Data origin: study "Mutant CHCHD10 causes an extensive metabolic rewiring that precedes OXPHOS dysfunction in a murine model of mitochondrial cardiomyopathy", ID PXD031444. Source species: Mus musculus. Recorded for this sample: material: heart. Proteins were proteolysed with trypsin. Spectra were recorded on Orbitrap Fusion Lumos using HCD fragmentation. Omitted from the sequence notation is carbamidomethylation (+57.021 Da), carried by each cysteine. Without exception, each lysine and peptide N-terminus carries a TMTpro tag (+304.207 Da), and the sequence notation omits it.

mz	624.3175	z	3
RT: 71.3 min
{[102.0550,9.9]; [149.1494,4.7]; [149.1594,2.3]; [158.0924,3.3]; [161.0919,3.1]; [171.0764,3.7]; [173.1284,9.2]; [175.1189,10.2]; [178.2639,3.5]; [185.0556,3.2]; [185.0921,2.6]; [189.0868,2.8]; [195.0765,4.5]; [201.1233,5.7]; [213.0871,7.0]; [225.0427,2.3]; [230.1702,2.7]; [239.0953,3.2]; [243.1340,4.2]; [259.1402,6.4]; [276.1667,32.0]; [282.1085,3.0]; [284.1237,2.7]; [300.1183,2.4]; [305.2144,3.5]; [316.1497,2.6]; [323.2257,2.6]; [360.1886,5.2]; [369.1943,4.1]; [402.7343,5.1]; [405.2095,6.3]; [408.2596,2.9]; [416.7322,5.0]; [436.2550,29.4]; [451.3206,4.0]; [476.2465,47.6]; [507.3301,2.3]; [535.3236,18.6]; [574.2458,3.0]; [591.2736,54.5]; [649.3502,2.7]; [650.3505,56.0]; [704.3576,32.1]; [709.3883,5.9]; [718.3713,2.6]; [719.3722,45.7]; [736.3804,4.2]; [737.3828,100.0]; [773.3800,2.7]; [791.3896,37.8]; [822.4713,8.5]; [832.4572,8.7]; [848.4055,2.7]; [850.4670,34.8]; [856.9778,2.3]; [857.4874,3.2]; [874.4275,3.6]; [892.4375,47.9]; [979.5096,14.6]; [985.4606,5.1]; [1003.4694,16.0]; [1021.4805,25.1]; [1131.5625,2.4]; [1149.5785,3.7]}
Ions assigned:
  175.1189 y1
  276.1667 y2
  405.2095 y3
  476.2465 y4
  591.2736 y5
  704.3576 y6
  791.3896 y7
  892.4375 y8
  1021.4805 y9
  436.2550 b1
  535.3236 b2
  650.3505 b3
  737.3828 b4
  850.4670 b5
  979.5096 b6
  158.0924 y1-NH3
  259.1402 y2-NH3
  574.2458 y5-NH3
  773.3800 y7-H2O
  874.4275 y8-H2O
  1003.4694 y9-H2O
  719.3722 b4-H2O
  832.4572 b5-H2O
  1149.5785 b8-H2O
  408.2596 a1
  507.3301 a2
  709.3883 a4
  822.4713 a5
  161.0919 int TS-CO
  171.0764 int TS-H2O
  173.1284 int SL-CO
  189.0868 int TS
  201.1233 int SL
  243.1340 int LQ[+0.9840]
  316.1497 int DSL
  102.0550 imm(E)
  305.2144 cleaved tag
Suggested sequence: MVDSLQ[+0.9840]TSLDAETR
ID confidence: 99%
PTMs: deamidation on Q6
Measured neutral mass: 1869.931 Da